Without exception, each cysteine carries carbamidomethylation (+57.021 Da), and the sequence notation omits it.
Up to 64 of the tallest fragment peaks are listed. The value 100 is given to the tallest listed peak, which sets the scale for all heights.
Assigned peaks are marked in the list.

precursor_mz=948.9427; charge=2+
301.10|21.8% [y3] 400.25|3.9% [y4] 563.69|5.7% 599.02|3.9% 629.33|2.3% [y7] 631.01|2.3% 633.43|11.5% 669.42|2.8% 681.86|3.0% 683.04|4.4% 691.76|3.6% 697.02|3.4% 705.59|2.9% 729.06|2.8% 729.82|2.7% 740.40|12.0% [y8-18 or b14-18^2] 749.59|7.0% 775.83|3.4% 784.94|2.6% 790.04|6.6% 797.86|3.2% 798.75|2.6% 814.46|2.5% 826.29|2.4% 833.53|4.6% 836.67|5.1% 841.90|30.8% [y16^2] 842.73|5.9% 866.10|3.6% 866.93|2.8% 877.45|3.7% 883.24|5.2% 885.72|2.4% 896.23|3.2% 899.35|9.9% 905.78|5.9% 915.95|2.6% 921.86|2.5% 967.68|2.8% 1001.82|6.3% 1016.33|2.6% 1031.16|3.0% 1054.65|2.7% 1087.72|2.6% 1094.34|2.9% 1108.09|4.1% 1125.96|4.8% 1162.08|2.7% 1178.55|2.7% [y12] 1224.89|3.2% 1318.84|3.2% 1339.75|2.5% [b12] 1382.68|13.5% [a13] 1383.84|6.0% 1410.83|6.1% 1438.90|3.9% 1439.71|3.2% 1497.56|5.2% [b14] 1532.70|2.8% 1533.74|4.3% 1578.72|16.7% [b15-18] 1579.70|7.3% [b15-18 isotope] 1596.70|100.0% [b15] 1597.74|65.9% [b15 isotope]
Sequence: DVPM(ox)PYSHPVEAASVPNA (fairly high, 90%)
Modified residues: oxidation on M4
Elemental formula: C83H125N21O28S
Mass error: -0.8 ppm
Bond coverage: 6 of 17
Protein match: Pyruvate dehydrogenase E1 component subunit beta, mitochondrial (pdb1, Q09171)
Location: 335-352
Organism: Schizosaccharomyces pombe
Order not shown by the fragments: D1-V2, P3-Y6, S7-E11, A13-S14, P16-A18

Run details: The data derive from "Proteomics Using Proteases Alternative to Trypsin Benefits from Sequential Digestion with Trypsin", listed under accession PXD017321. Sampled organism(s): Schizosaccharomyces pombe OY26. The sample: strain: oy26; material: whole cell lysate; extract: in-gel digest with AspN. The protease used was Asp-N. MS/MS on LTQ Orbitrap Elite, fragmentation by CID. Low-resolution MS/MS; allow 0.5 m/z on fragment masses.